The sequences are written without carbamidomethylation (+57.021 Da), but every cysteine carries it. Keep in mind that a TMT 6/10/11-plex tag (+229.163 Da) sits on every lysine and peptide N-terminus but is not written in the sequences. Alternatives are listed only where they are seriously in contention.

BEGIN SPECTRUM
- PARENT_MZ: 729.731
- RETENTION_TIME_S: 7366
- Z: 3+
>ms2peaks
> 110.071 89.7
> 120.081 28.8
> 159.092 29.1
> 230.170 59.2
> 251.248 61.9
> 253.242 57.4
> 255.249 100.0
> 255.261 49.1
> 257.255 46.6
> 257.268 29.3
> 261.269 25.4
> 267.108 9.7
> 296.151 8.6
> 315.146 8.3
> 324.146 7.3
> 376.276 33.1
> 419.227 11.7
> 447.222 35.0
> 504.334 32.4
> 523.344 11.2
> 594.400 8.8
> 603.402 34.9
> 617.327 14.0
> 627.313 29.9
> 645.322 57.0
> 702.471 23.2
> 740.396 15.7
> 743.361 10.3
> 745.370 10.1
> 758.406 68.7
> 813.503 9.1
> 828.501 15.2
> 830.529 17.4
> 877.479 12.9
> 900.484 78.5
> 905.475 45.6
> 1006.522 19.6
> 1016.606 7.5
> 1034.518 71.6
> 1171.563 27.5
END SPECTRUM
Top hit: GCPTLFEHWQVVQK
Match confidence: 99%
Could also be: nothing close
Mods: only the fixed ones; Chemical formula: C95[13C]8H157N23[15N]2O25S; Calculated monoisotopic mass: 2186.1712 Da; Intensity explained: 60%; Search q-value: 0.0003; Protein match: Microsomal triglyceride transfer protein (A0A3Q2CVG4); Organism: Cyprinodon variegatus; Precursor neutral mass: 2186.171 Da; Stretches of unproven order: G1-C2, P3-T4
Ion assignments: y1 = 376.276, y2 = 504.334, y3 = 603.402, y4 = 702.471, y5 = 830.529, y6 = 1016.606, b2 = 447.222, b4 = 645.322, b5 = 758.406, b6 = 905.475, b7 = 1034.518, b10^2+ = 743.361, y5-NH3 = 813.503, b4-H2O = 627.313, b5-H2O = 740.396, a2 = 419.227, a4 = 617.327, a6 = 877.479, a7 = 1006.522, internal EH = 267.108, internal HW-CO = 296.151, internal WQ = 315.146, internal HW = 324.146, H immonium = 110.071, F immonium = 120.081, W immonium = 159.092, whole tag = 230.170

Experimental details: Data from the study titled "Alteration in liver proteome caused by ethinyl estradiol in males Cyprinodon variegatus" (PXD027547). Species of origin: Cyprinodon variegatus. The peptides result from digestion with trypsin. The spectra were recorded on LTQ Orbitrap Elite.